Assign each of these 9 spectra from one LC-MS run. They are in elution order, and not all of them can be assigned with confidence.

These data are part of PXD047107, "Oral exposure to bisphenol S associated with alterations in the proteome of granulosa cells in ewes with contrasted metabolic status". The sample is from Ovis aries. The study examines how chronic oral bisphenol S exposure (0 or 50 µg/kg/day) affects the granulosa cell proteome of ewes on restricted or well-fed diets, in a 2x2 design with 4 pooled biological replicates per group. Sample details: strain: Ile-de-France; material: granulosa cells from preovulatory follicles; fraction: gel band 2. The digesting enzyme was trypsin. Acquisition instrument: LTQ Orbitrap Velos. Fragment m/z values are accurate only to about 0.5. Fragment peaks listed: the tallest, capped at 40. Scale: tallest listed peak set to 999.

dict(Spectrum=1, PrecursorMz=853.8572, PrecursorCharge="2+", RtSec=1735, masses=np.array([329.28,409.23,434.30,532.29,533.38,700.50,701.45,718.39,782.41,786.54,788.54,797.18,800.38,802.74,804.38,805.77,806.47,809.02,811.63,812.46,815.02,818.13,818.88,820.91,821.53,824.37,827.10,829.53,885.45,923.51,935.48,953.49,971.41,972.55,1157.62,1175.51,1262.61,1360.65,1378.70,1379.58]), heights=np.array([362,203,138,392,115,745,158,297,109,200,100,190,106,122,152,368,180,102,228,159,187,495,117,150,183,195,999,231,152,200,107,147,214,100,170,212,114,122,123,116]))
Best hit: IFRDGEESGAYDGPR and a calcium ion in place of two protons (+37.947 Da), position not fixed by the fragments
Estimated confidence: 40%
Also possible: other (60%)
Explained peaks:
- 329.28: y3
- 1175.51: y11
- 532.29: b4
- 718.39: b6
- 885.45: b7
- 1378.70: b12
- 804.38: y8-H2O
- 971.41: y9-H2O
- 788.54: y14-H2O^2
- 700.50: b6-H2O
- 1360.65: b12-H2O
- 533.38: b4+i
- 972.55: y9-H2O+i
- 1379.58: b12+i

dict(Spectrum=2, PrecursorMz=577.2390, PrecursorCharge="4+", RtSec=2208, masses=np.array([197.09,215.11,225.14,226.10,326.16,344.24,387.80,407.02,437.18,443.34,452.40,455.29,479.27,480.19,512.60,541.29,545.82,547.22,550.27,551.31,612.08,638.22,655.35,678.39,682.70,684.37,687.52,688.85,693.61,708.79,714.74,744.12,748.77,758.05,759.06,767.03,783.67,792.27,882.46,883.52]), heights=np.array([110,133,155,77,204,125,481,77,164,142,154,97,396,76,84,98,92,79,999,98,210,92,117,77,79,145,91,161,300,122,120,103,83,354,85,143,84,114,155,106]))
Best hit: ELTEFAKTC[+57.0215]VADESHAGC[+57.0215]DK and a calcium ion in place of two protons (+37.947 Da), position not fixed by the fragments
Estimated confidence: 90%
Also possible: none found
Explained peaks:
- 479.27: y4
- 550.27: y5
- 687.52: y6
- 387.80: y7^2
- 452.40: y8^2
- 612.08: y16^3
- 655.35: y17^3
- 688.85: y18^3
- 344.24: b3
- 767.03: b13^2
- 225.14: b2-H2O
- 326.16: b3-H2O
- 455.29: b4-H2O
- 758.05: b13-H2O^2
- 215.11: a2
- 693.61: y12^2 or b12-H2O^2
- 480.19: y4+i
- 551.31: y5+i

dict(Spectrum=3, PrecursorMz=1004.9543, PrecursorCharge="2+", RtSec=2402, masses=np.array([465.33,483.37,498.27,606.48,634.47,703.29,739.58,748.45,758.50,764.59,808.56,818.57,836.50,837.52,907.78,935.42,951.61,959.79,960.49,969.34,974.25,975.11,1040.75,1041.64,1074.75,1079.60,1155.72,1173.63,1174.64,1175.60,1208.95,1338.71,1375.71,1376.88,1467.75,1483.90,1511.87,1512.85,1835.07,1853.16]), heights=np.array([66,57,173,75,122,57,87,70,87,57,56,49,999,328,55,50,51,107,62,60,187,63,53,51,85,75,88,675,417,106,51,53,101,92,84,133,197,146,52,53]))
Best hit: IQKLESDVSTQMEYC[+57.0215]R + a sodium ion in place of a proton (+21.982 Da) (site open)
Estimated confidence: 90%
Also possible: none found
Explained peaks:
- 498.27: y3
- 758.50: y5
- 1074.75: y8
- 1173.63: y9
- 1375.71: y11
- 483.37: b4
- 634.47: b5
- 836.50: b7
- 1511.87: b13
- 1835.07: b15
- 465.33: b4-H2O
- 818.57: b7-H2O
- 606.48: a5
- 808.56: a7
- 1483.90: a13
- 837.52: b7+i
- 1174.64: y9+i
- 1376.88: y11+i
- 1512.85: b13+i

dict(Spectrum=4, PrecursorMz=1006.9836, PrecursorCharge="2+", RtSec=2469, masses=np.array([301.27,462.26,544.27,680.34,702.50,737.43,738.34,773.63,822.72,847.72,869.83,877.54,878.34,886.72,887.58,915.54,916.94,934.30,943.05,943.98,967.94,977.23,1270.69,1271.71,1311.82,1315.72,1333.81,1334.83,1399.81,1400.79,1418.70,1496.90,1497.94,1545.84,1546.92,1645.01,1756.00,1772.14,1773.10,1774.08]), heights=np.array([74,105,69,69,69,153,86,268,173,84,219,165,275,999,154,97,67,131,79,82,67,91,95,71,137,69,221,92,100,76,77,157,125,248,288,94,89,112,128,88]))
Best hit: LKPEPDTLC[+57.0215]AEFKADEK + a sodium ion in place of a proton (+21.982 Da) (site open)
Estimated confidence: 90%
Also possible: none found
Explained peaks:
- 462.26: y4
- 737.43: y6
- 1311.82: y11
- 1545.84: y13
- 773.63: y13^2
- 1772.14: y15
- 886.72: y15^2
- 702.50: b6
- 869.83: b15^2
- 934.30: b16^2
- 877.54: y15-H2O^2
- 738.34: y6+i
- 1546.92: y13+i
- 1773.10: y15+i

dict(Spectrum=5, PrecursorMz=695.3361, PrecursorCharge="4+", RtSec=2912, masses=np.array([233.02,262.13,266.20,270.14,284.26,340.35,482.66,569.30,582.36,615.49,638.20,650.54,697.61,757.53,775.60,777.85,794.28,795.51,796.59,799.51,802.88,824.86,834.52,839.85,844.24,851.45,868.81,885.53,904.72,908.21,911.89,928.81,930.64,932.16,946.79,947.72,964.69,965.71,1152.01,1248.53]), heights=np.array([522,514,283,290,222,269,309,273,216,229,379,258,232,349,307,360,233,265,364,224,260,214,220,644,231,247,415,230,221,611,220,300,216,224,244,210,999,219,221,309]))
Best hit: IFTNDADFSGITNDHKPAVSQVVHK + a potassium ion in place of a proton (+37.956 Da) (site open)
Estimated confidence: 40%
Also possible: other (60%)
Explained peaks:
- 284.26: y2
- 482.66: y4
- 697.61: y6
- 796.59: y7
- 964.69: y9
- 615.49: y11^2
- 1152.01: y21^2
- 775.60: b14^2
- 844.24: b15^2
- 908.21: b16^2
- 638.20: b17^3
- 799.51: b22^3
- 1248.53: b23^2
- 266.20: y2-H2O
- 965.71: y9+i

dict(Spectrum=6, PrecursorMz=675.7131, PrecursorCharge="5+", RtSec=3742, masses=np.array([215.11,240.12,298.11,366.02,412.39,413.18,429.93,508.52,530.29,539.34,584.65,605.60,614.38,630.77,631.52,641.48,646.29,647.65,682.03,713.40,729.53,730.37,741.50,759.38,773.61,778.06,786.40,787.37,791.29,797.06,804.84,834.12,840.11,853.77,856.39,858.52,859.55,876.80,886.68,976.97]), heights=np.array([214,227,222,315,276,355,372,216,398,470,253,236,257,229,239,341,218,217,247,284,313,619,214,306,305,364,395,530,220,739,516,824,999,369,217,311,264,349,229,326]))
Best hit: VDKNSWQEGDTYAC[+71.0371]VVMHEALHNHYTQK
Estimated confidence: 30%
Also possible: other (70%)
Explained peaks:
- 539.34: y4
- 853.77: y14^2
- 778.06: y19^3
- 797.06: y20^3
- 840.11: y21^3
- 215.11: b2
- 730.37: b6
- 366.02: b6^2
- 858.52: b7
- 429.93: b7^2
- 630.77: b11^2
- 713.40: b6-NH3

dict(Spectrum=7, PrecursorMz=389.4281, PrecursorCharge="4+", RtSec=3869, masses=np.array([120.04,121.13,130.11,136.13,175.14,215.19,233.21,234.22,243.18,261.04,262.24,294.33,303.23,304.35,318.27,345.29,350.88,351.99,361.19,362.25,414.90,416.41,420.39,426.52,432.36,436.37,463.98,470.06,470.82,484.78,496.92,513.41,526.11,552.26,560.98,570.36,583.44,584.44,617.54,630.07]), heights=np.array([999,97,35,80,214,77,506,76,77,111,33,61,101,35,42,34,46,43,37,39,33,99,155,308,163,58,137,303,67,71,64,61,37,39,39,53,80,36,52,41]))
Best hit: not identified

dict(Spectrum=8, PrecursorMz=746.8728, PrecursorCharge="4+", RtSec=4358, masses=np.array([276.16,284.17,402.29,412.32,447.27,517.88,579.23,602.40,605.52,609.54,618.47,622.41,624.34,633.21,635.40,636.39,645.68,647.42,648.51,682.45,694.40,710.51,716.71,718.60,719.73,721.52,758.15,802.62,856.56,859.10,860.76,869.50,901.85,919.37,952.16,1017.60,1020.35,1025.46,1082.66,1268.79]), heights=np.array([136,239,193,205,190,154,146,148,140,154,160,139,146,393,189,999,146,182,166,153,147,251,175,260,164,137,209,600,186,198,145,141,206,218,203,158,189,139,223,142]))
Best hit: K[+14.0157]YC[+57.0215]GIPGEYWLGNDKISQLTNMGPTK
Estimated confidence: 30%
Also possible: KYC[+57.0215]GIPGE[+14.0157]YWLGNDKISQLTNMGPTK (10%); other (60%)
Positional isomers that this scan does not fully resolve.
Explained peaks for the first candidate:
- 402.29: y4
- 647.42: y6
- 802.62: y15^2
- 859.10: y16^2
- 952.16: y17^2
- 636.39: b5
- 919.37: b8
- 1082.66: b9

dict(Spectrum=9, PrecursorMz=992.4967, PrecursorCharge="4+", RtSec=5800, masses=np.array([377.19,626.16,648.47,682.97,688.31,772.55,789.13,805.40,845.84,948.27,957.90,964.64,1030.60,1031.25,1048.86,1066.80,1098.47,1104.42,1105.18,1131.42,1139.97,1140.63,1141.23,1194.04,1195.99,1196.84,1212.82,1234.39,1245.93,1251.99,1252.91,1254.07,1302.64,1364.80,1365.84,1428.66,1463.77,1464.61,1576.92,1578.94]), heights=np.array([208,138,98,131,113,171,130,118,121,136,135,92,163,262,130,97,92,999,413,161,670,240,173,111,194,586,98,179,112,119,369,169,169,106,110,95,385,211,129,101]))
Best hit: ASVMLEHDPQYAVILAFDVRIERDAQEMADSLGVR and a sodium ion in place of a proton (+21.982 Da), position not fixed by the fragments
Estimated confidence: 40%
Also possible: AFSTC[+57.0215]SSHLLVVSLFYVSSSLTYFRPKSNNSPENK (5%); other (55%)
Different peptides fit this precursor.
Explained peaks for the first candidate:
- 1030.60: y18^2
- 1104.42: y19^2
- 1252.91: y22^2
- 1302.64: y23^2
- 1194.04: y31^3
- 1364.80: b12
- 682.97: b12^2
- 1463.77: b13
- 772.55: b7-H2O
- 789.13: b14^2 or y14^2
- 845.84: b15^2 or y15^2
- 1139.97: y20^2 or b20^2
- 1195.99: y21^2 or b21^2
- 1576.92: y14 or b14
- 1365.84: b12+i
- 1464.61: b13+i